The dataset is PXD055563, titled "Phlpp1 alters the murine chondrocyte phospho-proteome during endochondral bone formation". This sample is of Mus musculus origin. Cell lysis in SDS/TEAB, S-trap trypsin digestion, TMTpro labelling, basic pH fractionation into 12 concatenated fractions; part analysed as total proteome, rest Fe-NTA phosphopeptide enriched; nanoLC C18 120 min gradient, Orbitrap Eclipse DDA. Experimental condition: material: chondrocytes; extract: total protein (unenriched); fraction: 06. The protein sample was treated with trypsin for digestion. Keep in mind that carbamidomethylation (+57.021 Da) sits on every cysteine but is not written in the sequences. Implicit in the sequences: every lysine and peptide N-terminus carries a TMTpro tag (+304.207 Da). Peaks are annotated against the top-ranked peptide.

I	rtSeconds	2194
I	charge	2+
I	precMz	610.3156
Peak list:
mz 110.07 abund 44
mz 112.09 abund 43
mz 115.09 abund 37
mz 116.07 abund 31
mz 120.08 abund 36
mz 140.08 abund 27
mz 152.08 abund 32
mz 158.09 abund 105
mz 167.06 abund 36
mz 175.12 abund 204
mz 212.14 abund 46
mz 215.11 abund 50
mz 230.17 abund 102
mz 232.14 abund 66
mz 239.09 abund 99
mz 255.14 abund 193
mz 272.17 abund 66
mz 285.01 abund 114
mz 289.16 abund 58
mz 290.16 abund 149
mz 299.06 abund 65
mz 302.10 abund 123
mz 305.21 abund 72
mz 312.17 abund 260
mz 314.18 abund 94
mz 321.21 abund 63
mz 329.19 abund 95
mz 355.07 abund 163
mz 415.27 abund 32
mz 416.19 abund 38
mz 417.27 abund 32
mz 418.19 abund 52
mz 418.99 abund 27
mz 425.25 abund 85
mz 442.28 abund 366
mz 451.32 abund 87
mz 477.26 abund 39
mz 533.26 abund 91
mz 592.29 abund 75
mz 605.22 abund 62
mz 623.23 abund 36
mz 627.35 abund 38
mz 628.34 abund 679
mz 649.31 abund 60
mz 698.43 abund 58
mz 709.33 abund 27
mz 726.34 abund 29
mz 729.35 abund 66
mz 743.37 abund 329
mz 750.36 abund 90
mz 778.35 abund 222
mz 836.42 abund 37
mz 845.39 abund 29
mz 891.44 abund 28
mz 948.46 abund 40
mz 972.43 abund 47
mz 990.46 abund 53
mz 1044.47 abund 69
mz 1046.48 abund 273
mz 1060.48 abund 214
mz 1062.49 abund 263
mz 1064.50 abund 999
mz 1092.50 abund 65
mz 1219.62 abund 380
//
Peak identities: 175.12 (y1) | 272.17 (y2) | 329.19 (y3) | 442.28 (y4) | 628.34 (y6) | 743.37 (y7) | 477.26 (b2) | 592.29 (b3) | 649.31 (b4) | 778.35 (b5) | 891.44 (b6) | 948.46 (b7) | 158.09 (y1-NH3) | 255.14 (y2-NH3) | 312.17 (y3-NH3) | 425.25 (y4-NH3) | 726.34 (y7-NH3) | 750.36 (a5) | 1219.62 (p) | 112.09 (imm(R-NH3)) | 305.21 (tag ion)
Peptide: GDDGEIGPR - confident
Elemental formula: C44[13C]7H83N13[15N]2O19; Theoretical neutral mass: 1218.6165 Da; Error: +0.1 ppm; Matched intensity: 46%; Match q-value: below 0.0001; Protein's organism: Mus musculus; Measured neutral mass: 1218.617 Da; Residues whose order the peaks leave open: G1-D2